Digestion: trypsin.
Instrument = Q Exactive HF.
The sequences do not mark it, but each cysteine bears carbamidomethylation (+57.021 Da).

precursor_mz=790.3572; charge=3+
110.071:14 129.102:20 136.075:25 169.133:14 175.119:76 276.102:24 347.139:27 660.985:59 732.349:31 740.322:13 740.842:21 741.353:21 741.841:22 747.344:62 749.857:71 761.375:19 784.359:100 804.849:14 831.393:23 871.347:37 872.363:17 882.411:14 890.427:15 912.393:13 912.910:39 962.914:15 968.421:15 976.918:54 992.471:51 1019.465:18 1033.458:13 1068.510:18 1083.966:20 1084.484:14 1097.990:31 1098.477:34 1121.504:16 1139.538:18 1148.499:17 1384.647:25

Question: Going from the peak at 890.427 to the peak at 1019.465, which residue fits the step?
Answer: The spacing comes out at 129.038. That corresponds to glutamate (E), residue mass 129.043.

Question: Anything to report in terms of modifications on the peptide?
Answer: No, there is none to report.

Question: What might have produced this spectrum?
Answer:
* EGSDRYYPPREEETNEIER, 0.99

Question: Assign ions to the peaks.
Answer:
175.119: y1 +R
761.375: y6
890.427: y7 +E
1019.465: y8 +E
1148.499: y9 +E
749.857: y12^2 +PPR
831.393: y13^2 +Y
912.910: y14^2 +Y
747.344: y18^3
871.347: b7
968.421: b8 +P
740.322: b12^2
804.849: b13^2 +E
912.393: b15^2 +TN
976.918: b16^2 +E
1033.458: b17^2 +I
1097.990: b18^2 +E
1384.647: y11-NH3
740.842: y12-H2O^2
741.353: y12-NH3^2
784.359: p-H2O^3
136.075: imm(Y)